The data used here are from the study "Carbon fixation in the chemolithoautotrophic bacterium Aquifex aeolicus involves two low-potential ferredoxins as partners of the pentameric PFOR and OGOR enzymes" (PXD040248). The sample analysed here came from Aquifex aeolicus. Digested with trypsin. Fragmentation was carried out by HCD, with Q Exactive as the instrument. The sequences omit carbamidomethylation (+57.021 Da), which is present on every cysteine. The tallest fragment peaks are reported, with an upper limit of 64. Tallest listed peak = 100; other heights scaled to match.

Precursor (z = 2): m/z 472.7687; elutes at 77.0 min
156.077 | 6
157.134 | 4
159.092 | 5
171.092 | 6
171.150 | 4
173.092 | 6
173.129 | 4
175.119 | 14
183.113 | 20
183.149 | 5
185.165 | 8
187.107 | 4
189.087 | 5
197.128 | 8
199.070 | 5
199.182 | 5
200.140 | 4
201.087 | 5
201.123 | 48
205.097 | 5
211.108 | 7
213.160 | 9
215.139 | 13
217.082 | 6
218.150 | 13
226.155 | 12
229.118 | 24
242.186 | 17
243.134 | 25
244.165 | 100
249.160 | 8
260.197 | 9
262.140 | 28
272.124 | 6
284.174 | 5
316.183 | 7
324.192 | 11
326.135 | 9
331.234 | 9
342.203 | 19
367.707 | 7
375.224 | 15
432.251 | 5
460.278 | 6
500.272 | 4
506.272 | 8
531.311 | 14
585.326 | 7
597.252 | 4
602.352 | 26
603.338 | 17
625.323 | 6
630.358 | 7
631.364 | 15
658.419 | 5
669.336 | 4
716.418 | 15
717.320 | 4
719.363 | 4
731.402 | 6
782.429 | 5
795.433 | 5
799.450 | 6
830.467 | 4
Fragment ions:
  201.12 a2
  211.11 b2-H2O
  229.12 b2
  262.14 y2
  324.19 b3-H2O
  342.20 b3
  375.22 y3
  585.33 y5-H2O
  603.34 y5
  716.42 y6
Top candidate: EVLEVLKD
Posterior probability: 0.90
Mods: none
Formula: C42H73N9O15
Calculated mass: 943.5226 Da
Error: +0.2 ppm
Cleavages seen: 4 of 7
Taxon: Aquifex aeolicus
Precursor neutral mass: 943.523 Da